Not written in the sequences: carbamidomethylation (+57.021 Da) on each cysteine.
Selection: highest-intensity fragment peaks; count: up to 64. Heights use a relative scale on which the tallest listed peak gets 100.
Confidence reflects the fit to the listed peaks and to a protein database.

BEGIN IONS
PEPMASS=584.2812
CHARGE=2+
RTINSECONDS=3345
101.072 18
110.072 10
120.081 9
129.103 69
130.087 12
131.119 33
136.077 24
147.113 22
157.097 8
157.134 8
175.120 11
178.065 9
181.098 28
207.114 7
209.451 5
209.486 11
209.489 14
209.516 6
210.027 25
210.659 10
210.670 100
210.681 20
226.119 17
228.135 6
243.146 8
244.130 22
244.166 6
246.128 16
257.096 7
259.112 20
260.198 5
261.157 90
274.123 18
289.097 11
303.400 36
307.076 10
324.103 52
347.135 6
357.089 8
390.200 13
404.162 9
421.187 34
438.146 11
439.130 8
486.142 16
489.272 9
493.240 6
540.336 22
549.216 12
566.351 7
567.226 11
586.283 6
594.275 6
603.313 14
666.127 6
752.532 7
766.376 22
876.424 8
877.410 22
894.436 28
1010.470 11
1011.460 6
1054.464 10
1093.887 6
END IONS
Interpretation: LCQYNVNEK (70%) or LCQYNVENK (25%)
These differ by one swap of neighbours.
Peak labels (top candidate): immonium Q = 101.072 | y1-H2O = 129.103 | y1-NH3 = 130.087 | immonium Y = 136.077 | y1 = 147.113 | a2 = 246.128 | b2 = 274.123 | y3 = 390.200 | y4 = 489.272 | y5-NH3 = 586.283 | y5 = 603.313 | y6 = 766.376 | y7-H2O = 876.424 | y7-NH3 = 877.410 | y7 = 894.436 | y8 = 1054.464

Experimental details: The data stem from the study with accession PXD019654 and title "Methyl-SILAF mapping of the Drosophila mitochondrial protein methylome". Sample origin: Drosophila melanogaster. Proteins were subjected to digestion with trypsin. The fragments were produced by HCD.